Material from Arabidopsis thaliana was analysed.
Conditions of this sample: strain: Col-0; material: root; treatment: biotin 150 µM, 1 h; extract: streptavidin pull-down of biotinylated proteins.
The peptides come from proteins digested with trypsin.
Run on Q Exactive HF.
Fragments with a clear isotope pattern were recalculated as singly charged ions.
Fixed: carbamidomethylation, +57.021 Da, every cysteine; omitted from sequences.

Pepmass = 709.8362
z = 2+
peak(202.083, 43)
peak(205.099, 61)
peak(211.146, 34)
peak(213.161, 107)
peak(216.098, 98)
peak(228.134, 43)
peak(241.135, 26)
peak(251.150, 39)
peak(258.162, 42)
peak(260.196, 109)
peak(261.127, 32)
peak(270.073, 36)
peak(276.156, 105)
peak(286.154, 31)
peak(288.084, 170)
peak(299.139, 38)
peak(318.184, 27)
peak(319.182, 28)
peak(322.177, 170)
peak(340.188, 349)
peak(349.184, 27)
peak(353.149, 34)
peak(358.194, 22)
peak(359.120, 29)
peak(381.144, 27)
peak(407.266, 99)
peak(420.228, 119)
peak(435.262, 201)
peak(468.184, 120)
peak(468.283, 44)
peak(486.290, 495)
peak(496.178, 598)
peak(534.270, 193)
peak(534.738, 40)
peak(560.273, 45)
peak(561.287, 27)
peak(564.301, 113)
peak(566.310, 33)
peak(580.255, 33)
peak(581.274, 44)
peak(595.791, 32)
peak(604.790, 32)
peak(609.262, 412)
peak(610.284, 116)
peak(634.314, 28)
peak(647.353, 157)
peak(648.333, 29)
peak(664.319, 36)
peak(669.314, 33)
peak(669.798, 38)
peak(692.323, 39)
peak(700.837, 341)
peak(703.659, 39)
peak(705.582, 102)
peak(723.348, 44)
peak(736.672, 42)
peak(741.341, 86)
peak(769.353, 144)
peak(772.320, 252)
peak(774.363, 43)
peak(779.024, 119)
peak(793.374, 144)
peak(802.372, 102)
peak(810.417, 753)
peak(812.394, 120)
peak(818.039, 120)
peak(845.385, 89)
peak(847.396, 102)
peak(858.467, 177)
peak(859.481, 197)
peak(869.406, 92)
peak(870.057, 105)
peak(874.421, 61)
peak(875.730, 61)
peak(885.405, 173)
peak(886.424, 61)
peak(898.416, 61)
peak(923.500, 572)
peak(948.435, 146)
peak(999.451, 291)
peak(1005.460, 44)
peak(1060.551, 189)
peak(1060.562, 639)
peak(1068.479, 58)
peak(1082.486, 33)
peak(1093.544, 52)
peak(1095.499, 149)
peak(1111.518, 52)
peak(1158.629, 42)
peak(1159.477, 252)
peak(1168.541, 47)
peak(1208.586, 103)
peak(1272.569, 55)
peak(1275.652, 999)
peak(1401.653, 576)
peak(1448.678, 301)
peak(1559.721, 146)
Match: [+27.9949]-DSGAHLYLNCLK
How sure: moderate
Could also be: DS[+27.9949]GAHLYLNCLK (very weak)
Precursor neutral mass: 1417.658 Da
Peak labels for the leading candidate:
y2+ +LK: 260.196
y3+ +C: 420.228
y4+ +N: 534.270
y5+ +L: 647.353
y6+ +Y: 810.417
y7+ +L: 923.500
y8+ +H: 1060.562
y11+ +SGA: 1275.652
b3+ +[+27.9949]-DSG: 288.084
b4+ +A: 359.120
b5+ +H: 496.178
b6+ +L: 609.262
b7+ +Y: 772.320
b8+ +L: 885.405
b9+ +N: 999.451
b10+ +C: 1159.477
b11+ +L: 1272.569
b3-H2O+: 270.073
a5+: 468.184
precursor-H2O++: 700.837
int SGA: 216.098
int LN: 228.134
int HL: 251.150